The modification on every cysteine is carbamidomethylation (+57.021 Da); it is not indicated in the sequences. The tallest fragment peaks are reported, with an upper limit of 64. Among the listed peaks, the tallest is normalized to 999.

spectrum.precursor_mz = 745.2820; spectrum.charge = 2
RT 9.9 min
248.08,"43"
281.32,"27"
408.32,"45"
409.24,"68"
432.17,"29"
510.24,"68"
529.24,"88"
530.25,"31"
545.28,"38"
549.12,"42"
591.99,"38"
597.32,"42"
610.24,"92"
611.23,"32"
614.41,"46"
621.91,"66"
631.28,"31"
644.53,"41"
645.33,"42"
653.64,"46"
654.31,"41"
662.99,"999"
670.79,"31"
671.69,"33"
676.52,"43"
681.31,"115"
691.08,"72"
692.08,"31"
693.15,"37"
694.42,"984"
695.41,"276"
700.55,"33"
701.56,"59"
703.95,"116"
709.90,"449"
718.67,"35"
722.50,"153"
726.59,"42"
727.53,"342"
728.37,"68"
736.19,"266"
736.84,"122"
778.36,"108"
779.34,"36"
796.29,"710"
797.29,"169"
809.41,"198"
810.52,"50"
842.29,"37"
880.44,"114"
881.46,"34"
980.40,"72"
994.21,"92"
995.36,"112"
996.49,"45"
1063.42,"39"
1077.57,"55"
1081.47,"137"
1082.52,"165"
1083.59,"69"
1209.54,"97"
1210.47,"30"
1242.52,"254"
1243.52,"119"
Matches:
#1 SCCSDADPSTKDF, 0.99
Monoisotopic mass: 1488.5497 Da; Share of listed intensity explained: 70%; Cleavages seen: 11 of 12; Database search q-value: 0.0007; Protein: Lactoylglutathione lyase (GLO1, Q04760); Position in protein: 18-30; Species: Homo sapiens
Labelled peaks: 281.32 (y2 +DF), 409.24 (y3 +K), 510.24 (y4 +T), 597.32 (y5 +S), 694.42 (y6 +P), 809.41 (y7 +D), 880.44 (y8 +A), 995.36 (y9 +D), 1082.52 (y10 +S), 1242.52 (y11 +C), 621.91 (y11++), 248.08 (b2 +SC), 610.24 (b5 +CSD), 681.31 (b6 +A), 796.29 (b7 +D), 980.40 (b9 +PS), 1081.47 (b10 +T), 1209.54 (b11 +K), 662.99 (b12++ +D), 778.36 (b7-H2O), 1063.42 (b10-H2O), 736.19 (precursor-H2O++), 611.23 (b5 iso1), 695.41 (y6 iso1), 779.34 (b7-H2O iso1), 797.29 (b7 iso1), 810.52 (y7 iso1), 881.46 (y8 iso1), 996.49 (y9 iso1), 1083.59 (y10 iso1), 1210.47 (b11 iso1), 1243.52 (y11 iso1)

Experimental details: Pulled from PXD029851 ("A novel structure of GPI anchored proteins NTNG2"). The material is from Homo sapiens. The study examines which ethanolamine-phosphate on the GPI glycan (on the second or third mannose) bridges the GPI-anchored protein NTNG2. HA-tagged NTNG2 expressed in Expi293F cells was released by PI-PLC, purified, and its C-terminal GPI-linked peptide was characterised by LC-MS/MS. A single run is deposited. Experimental condition: strain: Expi293F; material: purified protein from PI-PLC-released cell supernatant; genotype: transient expression of HA-NTNG2; extract: HA affinity purification, in-gel chymotrypsin digest. Protein cleavage by chymotrypsin. The mass spectrometer was LTQ Orbitrap Velos. The fragment scans are low resolution (about ±0.5 m/z).